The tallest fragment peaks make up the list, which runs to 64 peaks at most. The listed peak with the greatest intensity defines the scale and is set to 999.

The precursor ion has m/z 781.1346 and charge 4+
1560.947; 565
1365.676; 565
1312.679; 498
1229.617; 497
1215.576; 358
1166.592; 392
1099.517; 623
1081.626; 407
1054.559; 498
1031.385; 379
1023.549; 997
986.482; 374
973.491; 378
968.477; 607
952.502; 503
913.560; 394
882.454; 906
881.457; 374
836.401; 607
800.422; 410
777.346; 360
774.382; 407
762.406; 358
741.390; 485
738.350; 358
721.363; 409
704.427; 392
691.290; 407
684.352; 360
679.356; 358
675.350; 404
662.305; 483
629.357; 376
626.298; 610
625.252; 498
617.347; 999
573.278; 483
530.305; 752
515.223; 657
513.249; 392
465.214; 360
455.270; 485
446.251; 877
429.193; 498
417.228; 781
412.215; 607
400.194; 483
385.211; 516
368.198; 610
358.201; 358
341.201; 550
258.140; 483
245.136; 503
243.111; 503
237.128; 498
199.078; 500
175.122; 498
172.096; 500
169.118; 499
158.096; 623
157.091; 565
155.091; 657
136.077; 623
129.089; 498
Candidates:
1. ESPSAQRETLIQNGEVDMIAATYSINAGR - 0.90
Modified residues: none
Calculated monoisotopic mass: 3120.5146 Da
Precursor mass error: -1.7 ppm
Share of listed intensity explained: 28%
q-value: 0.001
Source protein: Glutamate-binding protein GluB (gluB, P48242)
Position in protein: 95-123
Precursor neutral mass: 3120.509 Da
Fragment annotation: 617.347 = y6, 1023.549 = y10, 417.228 = y4, 530.305 = y5, 136.077 = Y immonium, 158.096 = y1-NH3, 1365.676 = y13-NH3, 952.502 = y9, 199.078 = b2-H2O, 175.122 = y1, 741.390 = y14++, 400.194 = y4-NH3, 881.457 = y8, 986.482 = b9, 738.350 = b7-H2O, 762.406 = y7-H2O

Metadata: The sample was prepared from Corynebacterium glutamicum ATCC 13032. The protein sample was treated with trypsin for digestion. The mass spectrometer used for acquisition was TripleTOF 6600.